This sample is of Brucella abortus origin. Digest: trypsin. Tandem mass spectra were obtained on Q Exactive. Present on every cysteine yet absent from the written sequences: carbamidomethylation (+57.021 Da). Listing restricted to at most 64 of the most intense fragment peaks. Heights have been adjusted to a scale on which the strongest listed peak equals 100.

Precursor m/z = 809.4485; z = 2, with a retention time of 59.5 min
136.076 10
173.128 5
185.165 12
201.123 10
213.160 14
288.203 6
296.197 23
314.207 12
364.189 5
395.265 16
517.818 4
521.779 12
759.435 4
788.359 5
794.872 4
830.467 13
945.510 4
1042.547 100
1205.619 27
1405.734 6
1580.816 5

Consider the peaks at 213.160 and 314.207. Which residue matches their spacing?
gap=101.047; residue=threonine (T); residue mass=101.048

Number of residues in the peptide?
Length: 15 residues.

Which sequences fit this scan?
LVTVYPDAAAISEIR (firm)

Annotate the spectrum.
  136.076 imm Y
  173.128 internal VT-CO
  185.165 a(2)
  201.123 internal VT
  213.160 b(2)
  288.203 y(2)
  296.197 b(3)-H2O
  314.207 b(3)
  364.189 internal TVY
  395.265 b(4)-H2O
  521.779 y(10)++
  759.435 y(7)
  830.467 y(8)
  945.510 y(9)
  1042.547 y(10)
  1205.619 y(11)
  1405.734 y(13)

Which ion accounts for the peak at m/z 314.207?
For m/z 314.207, the assignment is b(3): the first 3 residues (LVT), charge 1+.

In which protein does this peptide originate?
Leu/Ile/Val-binding protein homolog 7 (BruAb2_0801, Q577J0), residues 382 to 396.